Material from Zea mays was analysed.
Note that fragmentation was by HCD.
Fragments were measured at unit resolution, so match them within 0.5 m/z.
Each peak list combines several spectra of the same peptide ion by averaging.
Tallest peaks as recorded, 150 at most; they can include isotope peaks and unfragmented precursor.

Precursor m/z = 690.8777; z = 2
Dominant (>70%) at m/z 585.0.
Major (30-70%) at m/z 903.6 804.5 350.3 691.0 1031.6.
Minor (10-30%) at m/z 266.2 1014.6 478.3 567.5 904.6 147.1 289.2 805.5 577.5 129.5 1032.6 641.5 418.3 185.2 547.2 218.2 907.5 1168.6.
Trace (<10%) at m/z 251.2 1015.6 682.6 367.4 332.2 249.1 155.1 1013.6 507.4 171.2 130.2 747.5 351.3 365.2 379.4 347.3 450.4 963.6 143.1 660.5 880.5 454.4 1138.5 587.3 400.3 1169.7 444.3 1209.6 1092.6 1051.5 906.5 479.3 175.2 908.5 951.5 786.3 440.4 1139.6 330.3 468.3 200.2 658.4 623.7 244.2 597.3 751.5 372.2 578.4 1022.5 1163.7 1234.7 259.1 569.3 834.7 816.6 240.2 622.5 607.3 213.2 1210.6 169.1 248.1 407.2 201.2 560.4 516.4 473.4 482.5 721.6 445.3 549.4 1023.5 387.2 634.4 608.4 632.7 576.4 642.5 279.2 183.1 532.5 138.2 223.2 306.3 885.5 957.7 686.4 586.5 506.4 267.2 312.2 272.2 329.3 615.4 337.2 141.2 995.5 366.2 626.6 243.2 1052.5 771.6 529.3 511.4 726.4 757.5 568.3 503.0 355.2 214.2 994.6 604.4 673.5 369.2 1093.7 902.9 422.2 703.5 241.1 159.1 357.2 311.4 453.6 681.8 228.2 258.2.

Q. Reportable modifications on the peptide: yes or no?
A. No, there is none to report.

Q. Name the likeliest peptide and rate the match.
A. VLHQVGSLEEAAK
Match confidence: 0.99

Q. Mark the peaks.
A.
ion	m/z
y1	147.1
y2	218.2
y3	289.2
y4	418.3
y6	660.5
y7	747.5
y8	804.5
y9	903.6
y10	1031.6
y11	1168.6
y11(2+)	585.0
y12(2+)	641.5
b2	213.2
b3	350.3
b4	478.3
b5	577.5
b6	634.4
b9	963.6
b10	1092.6
b11	1163.7
b12	1234.7
y2-H2O	200.2
y3-NH3	272.2
y4-H2O	400.3
y5-H2O	529.3
y9-H2O	885.5
y10-H2O	1013.6
y10-NH3	1014.6
b3-H2O	332.2
b5-NH3	560.4
b7-H2O	703.5
b8-H2O	816.6
a2	185.2
a4	450.4
a5	549.4
y5 or b10(2+)	547.2
b3 iso1	351.3
b4 iso1	479.3
b5 iso1	578.4
y8 iso1	805.5
y9 iso1	904.6
y10-NH3 iso1	1015.6
y10 iso1	1032.6
b10 iso1	1093.7
y11 iso1	1169.7

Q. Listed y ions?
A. y1, y2, y3, y4, y6, y7, y8, y9, y10, y11 and y12.

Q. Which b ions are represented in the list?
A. b2, b3, b4, b5, b6, b9, b10, b11 and b12.

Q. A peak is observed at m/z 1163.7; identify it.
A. The ion at m/z 1163.7 is b11, corresponding to the first 11 residues (VLHQVGSLEEA), charge 1+.